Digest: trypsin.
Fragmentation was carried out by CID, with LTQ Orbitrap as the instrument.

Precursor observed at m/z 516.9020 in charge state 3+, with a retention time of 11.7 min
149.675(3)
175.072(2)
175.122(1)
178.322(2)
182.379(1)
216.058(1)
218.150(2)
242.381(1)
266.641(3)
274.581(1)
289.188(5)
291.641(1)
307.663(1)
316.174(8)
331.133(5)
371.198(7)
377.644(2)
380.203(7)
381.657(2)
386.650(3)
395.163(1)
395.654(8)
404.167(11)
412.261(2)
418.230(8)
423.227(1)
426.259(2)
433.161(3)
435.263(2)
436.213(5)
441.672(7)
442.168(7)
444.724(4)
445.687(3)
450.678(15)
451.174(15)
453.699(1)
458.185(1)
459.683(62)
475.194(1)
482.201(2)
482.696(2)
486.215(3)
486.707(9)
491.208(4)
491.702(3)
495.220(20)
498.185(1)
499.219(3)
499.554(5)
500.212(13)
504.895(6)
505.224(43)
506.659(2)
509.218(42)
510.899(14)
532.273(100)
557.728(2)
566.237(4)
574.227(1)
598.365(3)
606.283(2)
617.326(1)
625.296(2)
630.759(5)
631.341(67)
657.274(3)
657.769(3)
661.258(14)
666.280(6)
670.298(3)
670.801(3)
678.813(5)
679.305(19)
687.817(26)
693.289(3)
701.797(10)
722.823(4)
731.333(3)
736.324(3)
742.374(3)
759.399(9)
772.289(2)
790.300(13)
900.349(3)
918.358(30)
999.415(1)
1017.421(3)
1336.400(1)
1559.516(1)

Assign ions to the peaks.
{"218.150": "y2 +AK", "289.188": "y3 +A", "418.230": "y4 +E", "532.273": "y5 +N", "266.641": "y5^2", "631.341": "y6 +V", "316.174": "y6^2", "759.399": "y7 +Q", "380.203": "y7^2", "444.724": "y8^2 +E", "606.283": "y11^2 +HAD", "687.817": "y12^2 +Y", "731.333": "y13^2 +S", "175.072": "b2 +SS", "475.194": "b4 +YH", "661.258": "b6 +AD", "331.133": "b6^2", "790.300": "b7 +E", "395.654": "b7^2", "918.358": "b8 +Q", "459.683": "b8^2", "1017.421": "b9 +V", "509.218": "b9^2", "566.237": "b10^2 +N", "630.759": "b11^2 +E", "666.280": "b12^2 +A", "701.797": "b13^2 +A", "307.663": "y6-NH3^2", "742.374": "y7-NH3", "371.198": "y7-H2O^2", "436.213": "y8-NH3^2", "678.813": "y12-H2O^2", "679.305": "y12-NH3^2", "722.823": "y13-NH3^2", "772.289": "b7-H2O", "386.650": "b7-H2O^2", "900.349": "b8-H2O", "450.678": "b8-H2O^2", "451.174": "b8-NH3^2", "999.415": "b9-H2O", "500.212": "b9-H2O^2", "557.728": "b10-NH3^2", "657.274": "b12-H2O^2", "657.769": "b12-NH3^2", "693.289": "b13-NH3^2", "510.899": "parent-H2O^3"}

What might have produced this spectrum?
SSYHADEQVNEAAK
Posterior probability: 0.99
Could also be: none in contention